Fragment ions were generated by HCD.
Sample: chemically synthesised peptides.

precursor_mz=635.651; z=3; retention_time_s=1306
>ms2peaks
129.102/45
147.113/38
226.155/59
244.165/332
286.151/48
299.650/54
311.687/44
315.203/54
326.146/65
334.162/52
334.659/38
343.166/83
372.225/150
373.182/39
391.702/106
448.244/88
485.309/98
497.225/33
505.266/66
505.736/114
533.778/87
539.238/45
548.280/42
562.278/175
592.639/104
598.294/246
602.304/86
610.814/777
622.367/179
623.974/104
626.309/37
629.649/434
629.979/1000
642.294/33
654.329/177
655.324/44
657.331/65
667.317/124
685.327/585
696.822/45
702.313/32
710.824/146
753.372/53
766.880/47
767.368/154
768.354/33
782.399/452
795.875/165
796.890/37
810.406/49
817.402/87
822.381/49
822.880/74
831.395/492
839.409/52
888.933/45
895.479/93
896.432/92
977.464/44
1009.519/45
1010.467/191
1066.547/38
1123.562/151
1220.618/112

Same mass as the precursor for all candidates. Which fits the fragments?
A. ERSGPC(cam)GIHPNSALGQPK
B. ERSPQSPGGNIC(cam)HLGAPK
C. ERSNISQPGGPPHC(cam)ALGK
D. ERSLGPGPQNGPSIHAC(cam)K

Option B: ERSPQSPGGNIC(cam)HLGAPK. b and y ions matched in the spectrum: 9 for A, 36 for B, 12 for C and 5 for D.

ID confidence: 0.99
Peak assignments: {"y1+": 147.113, "y2+": 244.165, "y3+": 315.203, "y4+": 372.225, "y5+": 485.309, "y6+": 622.367, "y6++": 311.687, "y7+": 782.399, "y7++": 391.702, "y8+": 895.479, "y8++": 448.244, "y9+": 1009.519, "y9++": 505.266, "y10+": 1066.547, "y10++": 533.778, "y12+": 1220.618, "y12++": 610.814, "y13++": 654.329, "y15++": 766.880, "y16++": 810.406, "y17+++": 592.639, "b2+": 286.151, "b3+": 373.182, "b5+": 598.294, "b5++": 299.650, "b6+": 685.327, "b6++": 343.166, "b8+": 839.409, "b9+": 896.432, "b10+": 1010.467, "b10++": 505.736, "b11++": 562.278, "b12++": 642.294, "b13++": 710.824, "b14++": 767.368, "b15++": 795.875, "b16++": 831.395, "y1-H2O+": 129.102, "y2-H2O+": 226.155, "y12-NH3++": 602.304, "b6-H2O+": 667.317, "b6-H2O++": 334.162, "b8-NH3+": 822.381, "b10-NH3++": 497.225, "b13-NH3++": 702.313, "b16-NH3++": 822.880, "a6+": 657.331, "parent-H2O+++": 629.649, "parent-NH3+++": 629.979, "int(PGGN)": 326.146}